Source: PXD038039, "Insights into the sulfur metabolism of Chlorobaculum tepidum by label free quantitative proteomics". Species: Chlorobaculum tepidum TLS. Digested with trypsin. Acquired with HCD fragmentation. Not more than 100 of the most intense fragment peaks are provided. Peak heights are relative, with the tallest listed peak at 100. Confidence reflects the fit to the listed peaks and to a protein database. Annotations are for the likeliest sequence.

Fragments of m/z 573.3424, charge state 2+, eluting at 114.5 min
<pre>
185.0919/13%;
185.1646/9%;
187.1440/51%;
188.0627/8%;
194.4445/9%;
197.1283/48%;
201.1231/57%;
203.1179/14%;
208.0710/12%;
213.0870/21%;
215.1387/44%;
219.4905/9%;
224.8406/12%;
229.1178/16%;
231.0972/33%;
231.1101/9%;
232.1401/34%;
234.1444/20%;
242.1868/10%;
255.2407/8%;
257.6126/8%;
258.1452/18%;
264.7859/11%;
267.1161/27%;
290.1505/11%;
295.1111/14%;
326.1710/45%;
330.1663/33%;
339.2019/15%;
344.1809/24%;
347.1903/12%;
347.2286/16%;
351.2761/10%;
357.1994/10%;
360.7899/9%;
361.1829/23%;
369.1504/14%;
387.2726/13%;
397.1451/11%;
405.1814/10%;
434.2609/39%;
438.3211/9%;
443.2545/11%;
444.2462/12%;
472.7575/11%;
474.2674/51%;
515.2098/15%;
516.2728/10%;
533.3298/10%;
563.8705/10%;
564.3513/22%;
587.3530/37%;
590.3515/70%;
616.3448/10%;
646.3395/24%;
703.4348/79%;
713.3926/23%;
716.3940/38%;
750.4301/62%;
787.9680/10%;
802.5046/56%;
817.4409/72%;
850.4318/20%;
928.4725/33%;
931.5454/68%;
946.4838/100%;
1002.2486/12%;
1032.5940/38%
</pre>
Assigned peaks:
187.1440  a2
197.1283  b2-H2O
215.1387  b2
234.1444  y2
326.1710  b3-H2O
344.1809  b3
347.2286  y3
434.2609  y4
443.2545  b4
533.3298  y5
590.3515  y6
703.4348  y7
802.5046  y8
931.5454  y9
1032.5940  y10
Proposed sequence: ITEVLGVSLSK
P(correct): 0.99
Modified residues: none | Elemental formula: C51H92N12O17 | Precursor error: -0.1 ppm | Share of listed intensity explained: 36% | Bond coverage: 9 of 10
Probably mixed in: SLETEILEGR, charge 2, m/z 573.80; its peaks: b2 201.1231, y2 232.1401, b3 330.1663, y3 361.1829, y4 474.2674, y5 587.3530, y6 716.3940, y7 817.4409, y8 946.4838